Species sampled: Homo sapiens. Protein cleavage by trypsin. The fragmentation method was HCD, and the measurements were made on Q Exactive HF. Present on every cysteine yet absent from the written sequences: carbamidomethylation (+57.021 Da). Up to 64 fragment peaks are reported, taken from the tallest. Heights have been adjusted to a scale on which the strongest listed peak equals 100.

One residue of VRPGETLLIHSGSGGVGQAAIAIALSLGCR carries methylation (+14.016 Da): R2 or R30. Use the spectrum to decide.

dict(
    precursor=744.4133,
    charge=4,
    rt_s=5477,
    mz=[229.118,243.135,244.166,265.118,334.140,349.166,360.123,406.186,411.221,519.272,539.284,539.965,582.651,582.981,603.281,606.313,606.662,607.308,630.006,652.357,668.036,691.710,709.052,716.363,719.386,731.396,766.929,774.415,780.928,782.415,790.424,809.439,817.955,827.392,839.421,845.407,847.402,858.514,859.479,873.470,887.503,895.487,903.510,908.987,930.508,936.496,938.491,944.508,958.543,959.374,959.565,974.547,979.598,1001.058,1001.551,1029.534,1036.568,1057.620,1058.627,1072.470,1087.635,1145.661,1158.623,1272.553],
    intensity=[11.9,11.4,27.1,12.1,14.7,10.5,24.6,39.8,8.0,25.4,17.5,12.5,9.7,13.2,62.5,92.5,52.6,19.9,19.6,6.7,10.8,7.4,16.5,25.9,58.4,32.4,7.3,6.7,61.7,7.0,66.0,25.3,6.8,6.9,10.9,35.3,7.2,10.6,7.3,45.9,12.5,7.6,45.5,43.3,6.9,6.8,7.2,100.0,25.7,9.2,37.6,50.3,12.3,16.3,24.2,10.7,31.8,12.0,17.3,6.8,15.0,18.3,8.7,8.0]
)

VRPGETLLIHSGSGGVGQAAIAIALSLGCR(me), with R30 as the site. Putting the modification on R30 matches b(16)++ at 780.928, y(7) at 790.424 and b(20)++ at 944.508; putting it on R2 does not.

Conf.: 0.90
Peak identities: {"b(20)++": 944.508, "y(7)": 790.424, "b(16)++": 780.928, "y(6)": 719.386, "y(9)": 974.547, "b(18)++": 873.470, "y(8)": 903.510, "b(19)++": 908.987, "y(3)": 406.186, "b(15)++": 731.396, "b(22)++": 1036.568, "y(4)": 519.272, "b(17)++": 809.439, "b(21)++ isotope": 1001.551, "b(20)+++": 630.006, "b(21)++": 1001.058, "y(10)": 1087.635, "b(18)+++ isotope": 582.981, "b(17)+++": 539.965, "b(9)": 979.598, "y(2)": 349.166, "b(18)+++": 582.651}